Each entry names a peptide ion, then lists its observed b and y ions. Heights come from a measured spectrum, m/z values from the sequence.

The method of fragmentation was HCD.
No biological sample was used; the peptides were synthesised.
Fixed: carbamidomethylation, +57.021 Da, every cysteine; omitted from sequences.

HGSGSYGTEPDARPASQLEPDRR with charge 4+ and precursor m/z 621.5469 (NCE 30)
166.114: 55 "y2^2+"
175.119: 7 "y1"
195.088: 31 "b2"
272.154: 23 "y4^2+"
282.120: 5 "b3"
331.220: 2 "y2"
336.675: 1 "y5^2+"
339.141: 1 "b4"
426.173: 4 "b5"
465.920: 100 "y12^3+"
536.613: 40 "y14^3+"
543.300: 7 "y4"
579.627: 2 "y15^3+"
584.807: 6 "y10^2+"
589.237: 4 "b6"
632.317: 8 "y17^3+"
646.258: 5 "b7"
672.342: 2 "y5"
686.672: 11 "y18^3+"
698.376: 11 "y12^2+"
715.682: 7 "y19^3+"
734.689: 11 "y20^3+"
747.306: 4 "b8"
763.700: 33 "y21^3+"
770.356: 2 "b22^3+"
782.707: 55 "y22^3+"
804.416: 13 "y14^2+"
849.877: 8 "b17^2+"
868.937: 2 "y15^2+"
876.348: 16 "b9"
906.419: 2 "b18^2+"
947.972: 5 "y17^2+"
970.940: 7 "b19^2+"
1076.980: 14 "b21^2+"
1088.428: 19 "b11"

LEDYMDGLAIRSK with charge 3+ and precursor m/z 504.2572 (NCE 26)
147.113: 6 "y1"
243.134: 22 "b2"
287.687: 2 "y5^2+"
358.161: 4 "b3"
372.740: 6 "y7^2+"
390.246: 2 "y3"
430.253: 2 "y8^2+"
495.774: 13 "y9^2+"
503.330: 6 "y4"
574.367: 11 "y5"
577.305: 14 "y10^2+"
634.819: 100 "y11^2+"
699.340: 50 "y12^2+"
744.473: 6 "y7"
824.313: 2 "b7"
859.500: 8 "y8"
990.540: 2 "y9"

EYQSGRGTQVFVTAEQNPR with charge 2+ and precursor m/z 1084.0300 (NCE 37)
175.119: 41 "y1"
272.172: 99 "y2"
386.215: 38 "y3"
514.273: 83 "y4"
553.765: 17 "b10^2+"
643.316: 18 "y5"
714.353: 26 "y6"
721.326: 29 "b6"
815.401: 69 "y7"
879.396: 16 "b8"
914.469: 22 "y8"
1007.454: 16 "b9"
1019.509: 47 "y18^2+"
1061.537: 100 "y9"
1106.522: 35 "b10"
1160.606: 35 "y10"
1253.591: 33 "b11"
1288.664: 29 "y11"
1352.659: 16 "b12"
1389.712: 20 "y12"
1446.734: 59 "y13"
1453.707: 16 "b13"
1524.744: 16 "b14"
1653.787: 32 "b15"

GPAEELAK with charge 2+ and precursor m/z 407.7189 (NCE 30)
147.113: 35 "y1"
155.081: 49 "b2"
218.150: 18 "y2"
226.119: 13 "b3"
330.682: 5 "y6^2+"
331.234: 11 "y3"
379.208: 62 "y7^2+"
460.277: 11 "y4"
589.319: 35 "y5"
660.356: 100 "y6"

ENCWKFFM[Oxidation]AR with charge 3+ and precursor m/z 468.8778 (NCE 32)
175.119: 25 "y1"
197.099: 1 "y3^2+"
244.093: 7 "b2"
246.156: 43 "y2"
270.634: 10 "y4^2+"
344.168: 5 "y5^2+"
393.191: 62 "y3"
404.123: 5 "b3"
408.215: 64 "y6^2+"
501.255: 20 "y7^2+"
540.260: 82 "y4"
581.270: 29 "y8^2+"
638.292: 7 "y9^2+"
687.328: 100 "y5"
718.298: 1 "b5"
815.423: 22 "y6"
1001.503: 2 "y7"

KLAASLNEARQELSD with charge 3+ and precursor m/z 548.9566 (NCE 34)
134.045: 57 "y1"
221.077: 84 "y2"
242.186: 8 "b2"
313.223: 6 "b3"
334.161: 2 "y3"
349.713: 1 "b7^2+"
384.261: 7 "b4"
471.293: 14 "b5"
527.804: 8 "b10^2+"
584.377: 11 "b6"
591.833: 11 "b11^2+"
656.354: 100 "b12^2+"
698.420: 6 "b7"
712.896: 24 "b13^2+"
747.363: 6 "y6"
756.412: 6 "b14^2+"
818.400: 8 "y7"
827.462: 5 "b8"
947.443: 4 "y8"
1054.600: 1 "b10"
1061.486: 2 "y9"
1311.702: 1 "b12"

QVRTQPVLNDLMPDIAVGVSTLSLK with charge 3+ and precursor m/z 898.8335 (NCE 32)
147.113: 7 "y1"
228.134: 25 "b2"
260.197: 5 "y2"
347.229: 9 "y3"
355.701: 12 "b6^2+"
405.235: 19 "b7^2+"
460.313: 3 "y4"
461.777: 19 "b8^2+"
485.283: 3 "b4"
518.799: 6 "b9^2+"
561.361: 8 "y5"
576.312: 57 "b10^2+"
613.342: 39 "b5"
632.854: 16 "b11^2+"
648.393: 27 "y6"
650.380: 18 "y13^2+"
698.374: 8 "b12^2+"
715.900: 3 "y14^2+"
747.461: 9 "y7"
804.483: 75 "y8"
809.463: 35 "b7"
896.475: 3 "b16^2+"
903.551: 35 "y9"
922.547: 28 "b8"
974.588: 37 "y10"
1087.672: 16 "y11"
1151.617: 51 "b10"
1202.699: 10 "y12"
1264.701: 23 "b11"
1299.752: 100 "y13"
1395.741: 50 "b12"
1430.792: 13 "y14"

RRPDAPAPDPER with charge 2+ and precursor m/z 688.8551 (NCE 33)
175.119: 17 "y1"
313.210: 4 "b2"
401.214: 100 "y3"
488.752: 7 "b9^2+"
525.289: 15 "b4"
610.805: 10 "y11^2+"
781.384: 2 "y7"
852.421: 16 "y8"
976.496: 46 "b9"
1064.501: 5 "y10"
1202.591: 6 "b11"

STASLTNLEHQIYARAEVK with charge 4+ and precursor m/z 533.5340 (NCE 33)
147.113: 16 "y1"
189.087: 34 "b2"
246.181: 31 "y2"
260.124: 2 "b3"
347.156: 1 "b4"
405.560: 1 "y10^3+"
418.735: 1 "y7^2+"
475.277: 2 "y8^2+"
486.268: 1 "y12^3+"
524.283: 6 "y13^3+"
539.306: 8 "y9^2+"
557.965: 17 "y14^3+"
595.660: 12 "y15^3+"
607.836: 32 "y10^2+"
624.671: 14 "y16^3+"
648.350: 6 "y17^3+"
672.357: 26 "y11^2+"
728.899: 21 "y12^2+"
785.920: 38 "y13^2+"
836.444: 100 "y14^2+"
836.462: 100 "y7"
892.986: 16 "y15^2+"
936.502: 10 "y16^2+"
949.547: 15 "y8"
1077.605: 12 "y9"
1214.664: 7 "y10"
1343.707: 2 "y11"

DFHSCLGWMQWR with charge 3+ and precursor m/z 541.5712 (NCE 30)
175.119: 14 "y1"
310.652: 12 "y4^2+"
361.198: 21 "y2"
400.162: 11 "b3"
487.194: 12 "b4"
489.257: 84 "y3"
620.297: 100 "y4"
647.224: 22 "b5"
760.308: 6 "b6"
806.377: 27 "y5"
817.330: 60 "b7"
863.398: 27 "y6"
1003.409: 20 "b8"

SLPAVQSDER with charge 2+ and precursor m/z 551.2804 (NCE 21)
175.119: 1 "y1"
201.123: 4 "b2"
298.176: 1 "b3"
304.162: 2 "y2"
367.177: 1 "y6^2+"
369.213: 1 "b4"
402.696: 1 "y7^2+"
419.188: 1 "y3"
451.222: 100 "y8^2+"
468.282: 1 "b5"
506.221: 1 "y4"
507.764: 1 "y9^2+"
596.340: 1 "b6"
634.279: 3 "y5"
683.372: 1 "b7"
733.348: 2 "y6"
798.399: 1 "b8"
804.385: 1 "y7"
901.437: 11 "y8"